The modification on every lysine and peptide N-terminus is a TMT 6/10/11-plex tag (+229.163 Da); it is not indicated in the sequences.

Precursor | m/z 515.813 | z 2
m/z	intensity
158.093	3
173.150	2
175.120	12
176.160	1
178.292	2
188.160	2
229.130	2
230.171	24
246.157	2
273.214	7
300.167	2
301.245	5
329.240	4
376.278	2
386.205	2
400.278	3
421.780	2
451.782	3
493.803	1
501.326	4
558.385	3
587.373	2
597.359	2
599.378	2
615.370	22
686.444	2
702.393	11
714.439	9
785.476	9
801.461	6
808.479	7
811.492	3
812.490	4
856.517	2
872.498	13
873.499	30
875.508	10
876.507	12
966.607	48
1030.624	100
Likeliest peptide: VATNVAAR
Chance of being right: 99%
Calculated mass: 1029.6134 Da
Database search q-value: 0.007
Order not fixed by the main ion series: none
What each peak is: y1-NH3+ 158.09; y1+ 175.12; y2-NH3+ 229.13; cleaved tag 230.17; y2+ 246.16; y3-NH3+ 300.17; a1+ 301.25; b1+ 329.24; int. ATNV 386.21; b2+ 400.28; b3+ 501.33; a4+ 587.37; b4-H2O+ 597.36; b4+ 615.37; a5+ 686.44; y7+ 702.39; b5+ 714.44; b6+ 785.48; b7+ 856.52; precursor+ 1030.62

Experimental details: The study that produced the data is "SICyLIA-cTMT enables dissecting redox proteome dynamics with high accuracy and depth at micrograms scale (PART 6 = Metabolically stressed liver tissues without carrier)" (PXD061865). In terms of species, the sample is from Mus musculus. The sample: strain: C57BL/6J background; material: liver; tmt channels: wild type and ob/ob mouse livers. Proteolytic enzyme: trypsin. Source instrument: Orbitrap Fusion Lumos. The software merged each recognised isotope cluster into one peak at charge 1.